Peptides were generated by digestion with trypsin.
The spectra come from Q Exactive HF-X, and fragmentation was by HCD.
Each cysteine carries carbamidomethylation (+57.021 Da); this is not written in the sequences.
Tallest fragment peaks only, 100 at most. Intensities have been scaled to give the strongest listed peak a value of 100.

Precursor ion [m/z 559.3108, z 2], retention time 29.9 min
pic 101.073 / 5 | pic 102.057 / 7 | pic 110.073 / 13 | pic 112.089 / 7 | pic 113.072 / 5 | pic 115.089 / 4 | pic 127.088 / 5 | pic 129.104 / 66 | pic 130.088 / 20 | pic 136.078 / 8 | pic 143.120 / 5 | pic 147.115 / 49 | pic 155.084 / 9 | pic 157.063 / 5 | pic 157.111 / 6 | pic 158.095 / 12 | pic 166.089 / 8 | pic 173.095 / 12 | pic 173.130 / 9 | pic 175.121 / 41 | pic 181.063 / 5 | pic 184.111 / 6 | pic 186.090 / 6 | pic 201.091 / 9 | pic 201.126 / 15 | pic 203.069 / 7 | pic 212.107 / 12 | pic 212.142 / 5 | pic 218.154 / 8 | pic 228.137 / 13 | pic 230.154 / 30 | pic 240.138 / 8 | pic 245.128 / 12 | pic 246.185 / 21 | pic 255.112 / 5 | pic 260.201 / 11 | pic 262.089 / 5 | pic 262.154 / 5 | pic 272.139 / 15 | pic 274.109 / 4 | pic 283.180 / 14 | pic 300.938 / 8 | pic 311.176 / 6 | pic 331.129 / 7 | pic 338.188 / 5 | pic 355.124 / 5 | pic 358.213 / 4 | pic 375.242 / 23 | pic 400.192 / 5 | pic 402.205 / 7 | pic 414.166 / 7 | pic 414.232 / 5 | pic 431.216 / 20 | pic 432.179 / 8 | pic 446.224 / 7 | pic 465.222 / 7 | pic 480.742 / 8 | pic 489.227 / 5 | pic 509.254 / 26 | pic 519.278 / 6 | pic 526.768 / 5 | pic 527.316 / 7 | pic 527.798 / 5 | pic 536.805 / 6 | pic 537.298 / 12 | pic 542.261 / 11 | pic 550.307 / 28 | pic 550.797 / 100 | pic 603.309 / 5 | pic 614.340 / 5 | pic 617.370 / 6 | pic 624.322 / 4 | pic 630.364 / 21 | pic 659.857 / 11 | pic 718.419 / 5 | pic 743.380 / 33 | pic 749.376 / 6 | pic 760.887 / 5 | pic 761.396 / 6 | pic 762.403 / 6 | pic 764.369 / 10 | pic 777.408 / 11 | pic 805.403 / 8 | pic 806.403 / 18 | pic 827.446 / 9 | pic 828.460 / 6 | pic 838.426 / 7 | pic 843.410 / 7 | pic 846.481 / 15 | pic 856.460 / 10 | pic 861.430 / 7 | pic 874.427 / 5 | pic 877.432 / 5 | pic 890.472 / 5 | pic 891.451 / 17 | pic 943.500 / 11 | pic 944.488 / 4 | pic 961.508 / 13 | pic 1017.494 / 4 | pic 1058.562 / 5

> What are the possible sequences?
- RDQTLEISR, probability 0.99

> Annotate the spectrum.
{"y1": 175.121, "y2": 262.154, "y3": 375.242, "y5": 617.370, "y6": 718.419, "y7": 846.481, "y8": 961.508, "b2": 272.139, "b5": 614.340, "b6": 743.380, "b7": 856.460, "b8": 943.500, "y1-H2O": 157.111, "y1-NH3": 158.095, "y2-NH3": 245.128, "y3-NH3": 358.213, "y7-H2O": 828.460, "y8-NH3": 944.488, "b2-NH3": 255.112, "p-H2O²⁺": 550.307, "p-NH3²⁺": 550.797, "imm(Q)": 101.073, "imm(E)": 102.057, "imm(R-NH3)": 112.089}

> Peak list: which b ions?
b2, b5, b6, b7 and b8.